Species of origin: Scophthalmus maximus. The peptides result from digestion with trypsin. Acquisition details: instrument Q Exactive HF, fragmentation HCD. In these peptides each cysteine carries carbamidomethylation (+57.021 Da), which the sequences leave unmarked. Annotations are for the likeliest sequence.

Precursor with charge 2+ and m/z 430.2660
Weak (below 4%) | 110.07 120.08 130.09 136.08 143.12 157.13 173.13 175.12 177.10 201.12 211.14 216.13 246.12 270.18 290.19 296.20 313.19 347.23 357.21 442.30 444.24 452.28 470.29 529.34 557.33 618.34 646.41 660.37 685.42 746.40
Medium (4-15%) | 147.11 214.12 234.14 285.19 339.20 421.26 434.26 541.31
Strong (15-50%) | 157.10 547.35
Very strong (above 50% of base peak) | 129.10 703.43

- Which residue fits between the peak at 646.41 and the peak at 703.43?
  Peak-to-peak difference 57.02; matches glycine (G), residue mass 57.02.

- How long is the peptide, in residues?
  A total of 9 residues.

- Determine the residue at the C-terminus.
  Lysine [K].

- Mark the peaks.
  129.10 -> a2, 130.09 -> y1-NH3, 147.11 -> y1, 157.10 -> b2, 173.13 -> int(IS-CO), 201.12 -> int(IS), 214.12 -> b3, 216.13 -> y2-H2O, 234.14 -> y2, 270.18 -> int(GVI), 285.19 -> a4, 313.19 -> b4, 347.23 -> y3, 357.21 -> int(GVIS), 421.26 -> precursor-H2O++, 434.26 -> y4, 529.34 -> y5-H2O, 547.35 -> y5, 646.41 -> y6, 685.42 -> y7-H2O, 703.43 -> y7

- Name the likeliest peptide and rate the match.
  {"GVGVISLSK": 0.99}

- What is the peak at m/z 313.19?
  Ion: b4. m/z: 313.19. Corresponds to the first 4 residues (GVGV), charge 1+.